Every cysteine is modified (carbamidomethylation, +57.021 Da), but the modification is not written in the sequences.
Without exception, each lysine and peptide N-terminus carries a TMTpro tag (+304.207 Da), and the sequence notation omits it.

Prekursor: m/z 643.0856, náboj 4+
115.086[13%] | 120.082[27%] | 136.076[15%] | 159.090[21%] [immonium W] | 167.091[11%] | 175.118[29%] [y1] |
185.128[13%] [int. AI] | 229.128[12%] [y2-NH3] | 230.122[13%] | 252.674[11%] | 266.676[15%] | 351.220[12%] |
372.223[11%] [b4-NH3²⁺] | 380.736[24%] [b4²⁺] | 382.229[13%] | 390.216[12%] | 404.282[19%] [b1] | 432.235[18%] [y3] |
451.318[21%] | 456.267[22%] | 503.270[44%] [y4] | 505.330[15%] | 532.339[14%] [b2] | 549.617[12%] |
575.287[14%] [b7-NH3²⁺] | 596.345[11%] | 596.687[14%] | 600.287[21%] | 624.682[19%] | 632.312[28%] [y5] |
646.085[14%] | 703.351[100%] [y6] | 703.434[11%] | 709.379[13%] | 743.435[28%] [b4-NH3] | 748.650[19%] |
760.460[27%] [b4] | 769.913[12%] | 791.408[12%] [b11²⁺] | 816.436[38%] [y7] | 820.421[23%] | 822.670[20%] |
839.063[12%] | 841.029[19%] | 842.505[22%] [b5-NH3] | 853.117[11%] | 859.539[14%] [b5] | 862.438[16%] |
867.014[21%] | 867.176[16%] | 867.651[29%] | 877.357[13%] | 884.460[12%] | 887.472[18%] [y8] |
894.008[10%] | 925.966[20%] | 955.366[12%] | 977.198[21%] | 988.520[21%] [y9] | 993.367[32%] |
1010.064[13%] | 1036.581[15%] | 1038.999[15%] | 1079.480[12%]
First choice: VQR[+0.9840]AVCM[+15.9949]LSNTTAIAEAWAR (90%)
Matched intensity: 44%; Bond coverage: 12 of 19; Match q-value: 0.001

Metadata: Biological source: Homo sapiens. The sample: run type: fraction series; material: spinal cord tissue; extract: high-pH reversed-phase peptide fraction; fraction: 05. Digested with trypsin. Acquired on Orbitrap Astral with HCD.